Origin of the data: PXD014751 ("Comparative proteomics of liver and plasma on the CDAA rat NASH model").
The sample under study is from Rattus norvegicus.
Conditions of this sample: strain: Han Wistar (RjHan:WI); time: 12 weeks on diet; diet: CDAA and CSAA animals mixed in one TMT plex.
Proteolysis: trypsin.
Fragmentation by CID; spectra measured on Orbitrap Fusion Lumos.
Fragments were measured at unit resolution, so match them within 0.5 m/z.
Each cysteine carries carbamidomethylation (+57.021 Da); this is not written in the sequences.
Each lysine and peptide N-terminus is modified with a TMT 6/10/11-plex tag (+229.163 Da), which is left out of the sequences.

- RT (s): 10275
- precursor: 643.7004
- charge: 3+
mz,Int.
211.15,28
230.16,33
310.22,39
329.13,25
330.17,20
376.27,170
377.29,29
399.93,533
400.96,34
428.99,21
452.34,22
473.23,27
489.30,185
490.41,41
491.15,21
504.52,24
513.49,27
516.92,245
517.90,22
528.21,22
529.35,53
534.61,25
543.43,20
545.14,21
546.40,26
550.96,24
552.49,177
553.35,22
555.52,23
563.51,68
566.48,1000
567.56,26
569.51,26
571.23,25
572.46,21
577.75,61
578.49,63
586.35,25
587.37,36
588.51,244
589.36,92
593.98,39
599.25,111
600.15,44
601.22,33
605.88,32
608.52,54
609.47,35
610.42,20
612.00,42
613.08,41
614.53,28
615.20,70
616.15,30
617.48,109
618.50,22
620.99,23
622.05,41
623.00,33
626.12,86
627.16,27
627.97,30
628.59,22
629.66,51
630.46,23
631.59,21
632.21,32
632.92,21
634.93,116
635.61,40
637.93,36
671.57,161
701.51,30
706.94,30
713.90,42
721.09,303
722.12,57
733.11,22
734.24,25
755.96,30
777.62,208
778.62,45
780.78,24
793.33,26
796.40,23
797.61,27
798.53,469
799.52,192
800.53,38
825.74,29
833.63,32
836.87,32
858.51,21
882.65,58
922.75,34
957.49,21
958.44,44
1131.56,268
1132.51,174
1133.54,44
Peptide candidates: {"EHMFEEVPIVIK": "99%"}
Mods: only the fixed ones
Chemical formula: C84[13C]8H147N17[15N]2O23S
Precursor mass error: -2.8 ppm
Intensity explained: 60%
Cleavages seen: 6 of 11
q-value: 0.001
Protein: Eukaryotic translation initiation factor 3 subunit H (Eif3h, Q6P9U8)
Location: 195-206
Protein's organism: Rattus norvegicus
Measured neutral mass: 1928.079 Da
Identified fragments:
mz,ion
376.27,y1
377.29,y1 isotope
399.93,y5++
489.30,y2
490.41,y2 isotope
516.92,b6++
566.48,b7++
588.51,y3
589.36,y3 isotope
599.25,a3
671.57,b9++
701.51,y4
721.09,b10++
777.62,b11++
798.53,y5
799.52,y5 isotope
1131.56,b7
1132.51,b7 isotope